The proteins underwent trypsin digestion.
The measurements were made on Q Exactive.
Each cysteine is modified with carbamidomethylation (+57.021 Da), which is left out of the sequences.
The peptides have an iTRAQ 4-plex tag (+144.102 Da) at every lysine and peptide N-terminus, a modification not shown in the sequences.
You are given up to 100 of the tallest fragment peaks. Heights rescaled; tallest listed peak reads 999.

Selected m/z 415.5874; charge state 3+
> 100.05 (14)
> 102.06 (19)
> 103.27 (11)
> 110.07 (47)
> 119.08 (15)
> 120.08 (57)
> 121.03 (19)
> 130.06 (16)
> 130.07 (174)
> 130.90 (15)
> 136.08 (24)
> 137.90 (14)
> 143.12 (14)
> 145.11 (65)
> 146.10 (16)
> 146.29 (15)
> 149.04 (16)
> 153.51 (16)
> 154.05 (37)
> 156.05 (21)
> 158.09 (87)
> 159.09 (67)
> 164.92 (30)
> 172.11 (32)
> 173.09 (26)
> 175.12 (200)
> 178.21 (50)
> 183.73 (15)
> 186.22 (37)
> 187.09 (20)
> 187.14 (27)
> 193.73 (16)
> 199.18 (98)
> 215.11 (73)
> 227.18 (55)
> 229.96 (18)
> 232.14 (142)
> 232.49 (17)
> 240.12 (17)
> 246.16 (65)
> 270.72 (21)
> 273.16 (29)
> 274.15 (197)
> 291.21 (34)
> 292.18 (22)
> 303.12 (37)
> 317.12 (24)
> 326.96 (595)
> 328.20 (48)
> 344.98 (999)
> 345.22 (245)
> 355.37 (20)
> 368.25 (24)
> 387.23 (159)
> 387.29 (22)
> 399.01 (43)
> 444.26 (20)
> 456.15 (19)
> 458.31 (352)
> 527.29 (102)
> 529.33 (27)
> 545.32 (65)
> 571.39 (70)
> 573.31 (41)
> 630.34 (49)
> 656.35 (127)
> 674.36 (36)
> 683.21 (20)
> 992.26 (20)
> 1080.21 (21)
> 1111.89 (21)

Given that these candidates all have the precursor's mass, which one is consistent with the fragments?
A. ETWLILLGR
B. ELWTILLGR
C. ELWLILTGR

Candidate B, ELWTILLGR. Matched b and y fragment ions: 7 for A, 9 for B and 5 for C.

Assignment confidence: confident, 99%
Fragment annotation: [(102.06, "immonium E"), (145.11, "intact tag"), (158.09, "y1-17"), (159.09, "immonium W"), (175.12, "y1"), (215.11, "y2-17"), (232.14, "y2"), (246.16, "a1"), (274.15, "b1"), (328.20, "y3-17"), (345.22, "y3"), (387.23, "b2"), (458.31, "y4"), (545.32, "a3"), (571.39, "y5"), (573.31, "b3"), (656.35, "b4-18"), (674.36, "b4")]